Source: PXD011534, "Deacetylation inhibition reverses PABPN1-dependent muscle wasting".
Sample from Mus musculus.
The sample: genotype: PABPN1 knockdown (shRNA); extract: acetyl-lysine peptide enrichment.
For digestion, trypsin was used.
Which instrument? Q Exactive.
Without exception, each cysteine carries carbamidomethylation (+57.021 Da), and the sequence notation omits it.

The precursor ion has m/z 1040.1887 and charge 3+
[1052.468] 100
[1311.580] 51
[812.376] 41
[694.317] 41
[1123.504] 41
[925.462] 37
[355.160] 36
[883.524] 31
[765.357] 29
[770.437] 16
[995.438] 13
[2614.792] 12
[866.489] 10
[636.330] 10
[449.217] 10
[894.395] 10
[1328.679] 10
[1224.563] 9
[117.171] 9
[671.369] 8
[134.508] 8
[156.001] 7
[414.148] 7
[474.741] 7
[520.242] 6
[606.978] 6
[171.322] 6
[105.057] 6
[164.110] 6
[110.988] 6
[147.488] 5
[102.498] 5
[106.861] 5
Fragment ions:
- y4, 449.217
- y7 +SGT, 694.317
- y8 +A, 765.357
- y9 +E, 894.395
- y10 +T, 995.438
- y11 +G, 1052.468
- y12 +A, 1123.504
- y13 +T, 1224.563
- y14 +S, 1311.580
- b6, 671.369
- b7 +V, 770.437
- b8 +I, 883.524
- b8-NH3, 866.489
- PAAD internal, 355.160
Assignment: VSLAEK(+43.01)VIPAADLSEQISTAGTEASGTGNMK
Estimated confidence: weak, 40%
Alternatives: n/a
Measured neutral mass: 3117.544 Da